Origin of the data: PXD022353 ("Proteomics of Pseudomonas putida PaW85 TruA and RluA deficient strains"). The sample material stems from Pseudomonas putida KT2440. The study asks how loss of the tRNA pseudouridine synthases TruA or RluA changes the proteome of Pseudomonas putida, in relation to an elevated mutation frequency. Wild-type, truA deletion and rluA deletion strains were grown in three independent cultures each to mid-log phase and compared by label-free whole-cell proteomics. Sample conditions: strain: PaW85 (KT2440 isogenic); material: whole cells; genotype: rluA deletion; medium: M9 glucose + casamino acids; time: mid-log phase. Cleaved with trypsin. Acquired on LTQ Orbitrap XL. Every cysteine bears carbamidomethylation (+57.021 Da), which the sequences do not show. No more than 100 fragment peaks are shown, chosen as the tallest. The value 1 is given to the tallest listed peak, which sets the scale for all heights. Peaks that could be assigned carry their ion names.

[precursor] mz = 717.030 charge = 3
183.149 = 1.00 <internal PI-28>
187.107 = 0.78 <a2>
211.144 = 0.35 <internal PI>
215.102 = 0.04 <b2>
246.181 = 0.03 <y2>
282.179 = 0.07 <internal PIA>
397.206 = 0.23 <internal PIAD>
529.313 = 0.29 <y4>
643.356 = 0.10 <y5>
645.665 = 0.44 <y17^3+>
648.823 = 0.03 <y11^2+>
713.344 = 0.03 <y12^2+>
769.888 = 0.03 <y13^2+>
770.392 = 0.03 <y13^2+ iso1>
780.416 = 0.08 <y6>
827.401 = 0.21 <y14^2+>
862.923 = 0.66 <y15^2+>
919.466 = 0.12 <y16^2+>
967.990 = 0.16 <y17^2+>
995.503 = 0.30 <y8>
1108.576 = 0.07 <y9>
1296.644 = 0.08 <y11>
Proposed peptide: DVPIADIEGMISQHNPWVK [possible] / DVPLADIEGMISQHNPWVK [possible]
Mass alone cannot separate the I and L versions.
Observed mass: 2148.068 Da